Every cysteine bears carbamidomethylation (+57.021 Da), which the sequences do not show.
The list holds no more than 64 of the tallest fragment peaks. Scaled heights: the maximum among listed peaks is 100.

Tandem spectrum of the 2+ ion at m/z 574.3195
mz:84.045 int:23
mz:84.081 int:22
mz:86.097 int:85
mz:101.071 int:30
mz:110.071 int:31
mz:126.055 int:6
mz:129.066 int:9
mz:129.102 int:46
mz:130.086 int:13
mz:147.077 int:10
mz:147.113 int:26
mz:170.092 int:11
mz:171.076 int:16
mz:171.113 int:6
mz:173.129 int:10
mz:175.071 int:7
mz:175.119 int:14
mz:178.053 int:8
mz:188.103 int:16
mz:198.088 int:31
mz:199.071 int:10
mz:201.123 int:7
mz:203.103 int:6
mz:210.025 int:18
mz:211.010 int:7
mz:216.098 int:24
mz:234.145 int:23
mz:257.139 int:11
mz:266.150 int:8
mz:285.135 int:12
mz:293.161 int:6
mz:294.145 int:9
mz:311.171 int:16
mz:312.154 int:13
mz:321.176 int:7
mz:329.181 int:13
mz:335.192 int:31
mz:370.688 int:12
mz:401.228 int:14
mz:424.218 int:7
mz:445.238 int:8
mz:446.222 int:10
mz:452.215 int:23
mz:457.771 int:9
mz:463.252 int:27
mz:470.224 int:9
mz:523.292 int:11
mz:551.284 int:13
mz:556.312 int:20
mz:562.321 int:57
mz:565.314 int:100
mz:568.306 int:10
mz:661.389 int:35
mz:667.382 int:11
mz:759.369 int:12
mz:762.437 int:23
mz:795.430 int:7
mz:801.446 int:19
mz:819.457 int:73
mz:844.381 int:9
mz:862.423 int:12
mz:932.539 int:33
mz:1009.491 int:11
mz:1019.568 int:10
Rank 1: QSLGTVVQTSK
Estimated confidence: almost certain
Modified residues: none
Intensity explained: 74%
From protein: Laminin subunit gamma-1 (LanB2, P15215)
Observed mass: 1146.624 Da
Stretches of unproven order: none
Peak assignments: 147.113 -> y1, 234.145 -> y2, 335.192 -> y3, 463.252 -> y4, 562.321 -> y5, 661.389 -> y6, 762.437 -> y7, 819.457 -> y8, 932.539 -> y9, 1019.568 -> y10, 216.098 -> b2, 329.181 -> b3, 129.102 -> y1-18, 130.086 -> y1-17, 445.238 -> y4-18, 446.222 -> y4-17, 801.446 -> y8-18, 401.228 -> y8-18^2+, 457.771 -> y9-18^2+, 198.088 -> b2-18, 199.071 -> b2-17, 311.171 -> b3-18, 312.154 -> b3-17, 470.224 -> b5-17, 568.306 -> b6-18, 667.382 -> b7-18, 795.430 -> b8-18, 101.071 -> a1, 188.103 -> a2, 565.314 -> prec-18^2+, 171.113 -> internal LG, 173.129 -> internal SL-28, 201.123 -> internal SL, 84.045 -> immonium Q-17, 84.081 -> immonium K-17, 86.097 -> immonium L/I

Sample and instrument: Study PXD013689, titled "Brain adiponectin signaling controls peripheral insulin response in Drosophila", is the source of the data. The biological material was derived from Drosophila melanogaster. Sample details: material: whole larvae lysate; extract: anti-Myc immunoprecipitation. Digest: trypsin. Source instrument: Q Exactive.